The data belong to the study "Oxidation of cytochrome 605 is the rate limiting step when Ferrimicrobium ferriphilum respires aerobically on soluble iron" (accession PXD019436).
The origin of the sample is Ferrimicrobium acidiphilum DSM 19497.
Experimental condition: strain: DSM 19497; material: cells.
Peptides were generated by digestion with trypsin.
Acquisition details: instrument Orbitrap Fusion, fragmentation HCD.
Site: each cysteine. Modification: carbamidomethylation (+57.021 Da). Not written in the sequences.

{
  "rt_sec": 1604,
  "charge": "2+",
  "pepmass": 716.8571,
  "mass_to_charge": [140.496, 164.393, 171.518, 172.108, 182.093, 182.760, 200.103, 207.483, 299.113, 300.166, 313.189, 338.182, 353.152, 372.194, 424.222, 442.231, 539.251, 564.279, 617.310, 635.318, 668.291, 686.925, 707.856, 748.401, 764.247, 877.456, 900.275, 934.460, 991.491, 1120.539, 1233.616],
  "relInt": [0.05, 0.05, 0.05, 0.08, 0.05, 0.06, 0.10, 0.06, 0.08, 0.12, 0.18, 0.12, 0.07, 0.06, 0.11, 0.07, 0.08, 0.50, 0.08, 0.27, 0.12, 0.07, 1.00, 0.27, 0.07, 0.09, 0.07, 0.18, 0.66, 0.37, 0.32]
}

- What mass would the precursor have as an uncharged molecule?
  1431.700 Da [(m/z − 1.00728) × 2].

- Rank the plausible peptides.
  QALEGGELAPEYR
Certainty: very strong
Next best: none in contention

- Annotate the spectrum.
  172.108 is a(2) | 182.093 is b(2)-H2O | 200.103 is b(2) | 313.189 is b(3) | 338.182 is y(2) | 424.222 is b(4)-H2O | 442.231 is b(4) | 539.251 is b(6)-NH3 | 564.279 is y(4) | 617.310 is y(11)^2 | 635.318 is y(5) | 668.291 is b(7)-NH3 | 707.856 is p-H2O^2 | 748.401 is y(6) | 934.460 is y(8) | 991.491 is y(9) | 1120.539 is y(10) | 1233.616 is y(11)

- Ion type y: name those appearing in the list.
  y2, y4, y5, y6, y8, y9, y10 and y11.

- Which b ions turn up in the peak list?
  b2, b3 and b4.